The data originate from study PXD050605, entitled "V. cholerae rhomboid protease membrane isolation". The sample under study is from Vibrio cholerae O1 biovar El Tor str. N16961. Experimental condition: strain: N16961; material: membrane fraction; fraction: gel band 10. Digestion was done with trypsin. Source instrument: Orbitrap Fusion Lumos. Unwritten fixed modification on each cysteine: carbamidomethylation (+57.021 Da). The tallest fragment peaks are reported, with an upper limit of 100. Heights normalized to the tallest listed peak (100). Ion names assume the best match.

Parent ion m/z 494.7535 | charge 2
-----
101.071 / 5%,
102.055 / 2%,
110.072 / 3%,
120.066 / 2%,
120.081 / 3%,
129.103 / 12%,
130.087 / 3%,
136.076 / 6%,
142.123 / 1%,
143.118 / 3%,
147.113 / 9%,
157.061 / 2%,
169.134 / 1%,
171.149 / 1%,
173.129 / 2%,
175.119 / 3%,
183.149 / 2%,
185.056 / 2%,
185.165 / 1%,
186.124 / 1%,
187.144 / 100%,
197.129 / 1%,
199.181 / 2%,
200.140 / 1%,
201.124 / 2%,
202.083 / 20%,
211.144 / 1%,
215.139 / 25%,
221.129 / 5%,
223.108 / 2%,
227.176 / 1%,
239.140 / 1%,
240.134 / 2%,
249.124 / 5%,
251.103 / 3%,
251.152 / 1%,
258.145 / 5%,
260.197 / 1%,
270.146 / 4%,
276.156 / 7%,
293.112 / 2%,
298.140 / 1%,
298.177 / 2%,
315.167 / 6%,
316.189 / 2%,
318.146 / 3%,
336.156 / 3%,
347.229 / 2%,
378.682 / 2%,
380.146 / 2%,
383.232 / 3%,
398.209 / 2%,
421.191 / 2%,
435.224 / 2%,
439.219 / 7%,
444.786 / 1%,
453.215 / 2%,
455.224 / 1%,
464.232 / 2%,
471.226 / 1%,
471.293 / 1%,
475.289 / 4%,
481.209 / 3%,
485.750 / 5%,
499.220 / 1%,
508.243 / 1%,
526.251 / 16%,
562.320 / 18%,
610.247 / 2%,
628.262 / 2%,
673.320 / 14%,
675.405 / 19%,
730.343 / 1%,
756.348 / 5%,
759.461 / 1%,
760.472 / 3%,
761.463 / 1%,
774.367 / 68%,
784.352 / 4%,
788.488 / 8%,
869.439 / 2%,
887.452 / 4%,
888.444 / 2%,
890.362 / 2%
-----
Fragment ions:
  147.11 y1 +K
  276.16 y2 +E
  439.22 y3 +Y
  526.25 y4 +S
  673.32 y5 +F
  774.37 y6 +T
  887.45 y7 +L
  215.14 b2 +TL
  316.19 b3 +T
  129.10 y1-H2O
  130.09 y1-NH3
  258.15 y2-H2O
  508.24 y4-H2O
  378.68 y6-H2O(2+)
  869.44 y7-H2O
  435.22 y7-H2O(2+)
  197.13 b2-H2O
  298.18 b3-H2O
  187.14 a2
  485.75 prec-H2O(2+)
  221.13 TF-CO internal
  223.11 SY-CO internal
  249.12 TF internal
  251.10 SY internal
  293.11 YE internal
  318.15 TFS-H2O internal
  336.16 TFS internal
  380.15 SYE internal
  499.22 TFSY internal
  102.06 imm(E)
  120.08 imm(F)
  136.08 imm(Y)
Best match: TLTFSYEK (99%)
Modifications: none
Calculated monoisotopic mass: 987.4913 Da
Share of listed intensity explained: 67%
Bonds covered: 7 of 7
Neutral mass: 987.492 Da
Residues the ladder does not order: none